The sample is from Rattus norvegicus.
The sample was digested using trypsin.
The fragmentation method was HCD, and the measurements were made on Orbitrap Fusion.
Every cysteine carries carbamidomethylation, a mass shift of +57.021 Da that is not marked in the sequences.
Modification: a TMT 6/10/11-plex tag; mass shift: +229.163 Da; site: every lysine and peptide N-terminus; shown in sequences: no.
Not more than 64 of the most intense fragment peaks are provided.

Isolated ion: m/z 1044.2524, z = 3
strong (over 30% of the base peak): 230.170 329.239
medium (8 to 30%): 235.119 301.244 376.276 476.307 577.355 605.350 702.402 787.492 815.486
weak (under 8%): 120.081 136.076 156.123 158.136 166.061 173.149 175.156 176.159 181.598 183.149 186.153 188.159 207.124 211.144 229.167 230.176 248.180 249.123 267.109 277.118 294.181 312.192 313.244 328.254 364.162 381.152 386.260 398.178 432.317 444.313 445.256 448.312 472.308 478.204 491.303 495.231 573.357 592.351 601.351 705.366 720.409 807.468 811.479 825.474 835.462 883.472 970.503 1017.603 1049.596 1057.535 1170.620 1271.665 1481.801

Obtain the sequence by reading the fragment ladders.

The 3+ precursor ion, m/z 1044.2524, has neutral mass 3129.735 Da.

y series from the C-terminal end, starting value H2O + H+ (19.018):
y1 376.276: +357.258 = K(+229.16)
y2 491.303: +115.027 = D
y3 592.351: +101.048 = T
y4 720.409: +128.058 = Q
y5 883.472: +163.063 = Y
y6 970.503: +87.031 = S
y7 1057.535: +87.032 = S
y8 1170.620: +113.085 = L/I
y9 1271.665: +101.045 = T
y11 1481.801: +210.136 = tentatively L/I + P, order unknown
Final y -> MH+: 1648.94 = a gap that this step does not resolve

b ladder from the N-terminus, baseline proton = 1.007:
b1 329.239: +328.232 = V with the terminal +229.16
b2 476.307: +147.068 = F
b3 605.350: +129.043 = E
b4 702.402: +97.052 = P
b5 815.486: +113.084 = L/I
b7 1049.596: +234.110 = tentatively A + Y, or F + S, or H + P, order unknown

b 1049.596 plus y 1481.801 differs from the neutral mass plus two protons by 600.35 = a gap that this step does not resolve

Combined: VFEPL[gap 234.110][gap 600.35][gap 210.136]TLSSYQTDK. These steps give only the mass of each gap. Each L may be isoleucine.

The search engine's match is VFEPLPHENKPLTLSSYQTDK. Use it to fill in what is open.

PH accounts for the 234.110 gap (calc. 234.112).
ENK[TMT6plex] accounts for the 600.35 gap (calc. 600.343).
PL accounts for the 210.136 gap (calc. 210.137).
The peptide's calculated mass is 3129.732 Da.

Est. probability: 99%
Fragment ions: {"376.276": "y1", "491.303": "y2", "592.351": "y3", "720.409": "y4", "883.472": "y5", "970.503": "y6", "1057.535": "y7", "1170.620": "y8", "1271.665": "y9", "1481.801": "y11", "329.239": "b1", "476.307": "b2", "605.350": "b3", "702.402": "b4", "815.486": "b5", "1049.596": "b7", "825.474": "b10++", "301.244": "a1", "448.312": "a2", "577.355": "a3", "787.492": "a5", "183.149": "int(PL-CO)", "207.124": "int(PH-CO)", "211.144": "int(PL)", "235.119": "int(PH)", "249.123": "int(FE-CO)", "267.109": "int(HE)", "277.118": "int(FE)", "294.181": "int(PLT-H2O)", "312.192": "int(PLT)", "364.162": "int(PHE)", "381.152": "int(HEN)", "444.313": "int(NK-CO)", "445.256": "int(PLPH)", "472.308": "int(NK)", "478.204": "int(PHEN)", "601.351": "int(ENK)", "835.462": "int(PHENK)", "120.081": "immonium F", "136.076": "immonium Y", "230.170": "whole tag"}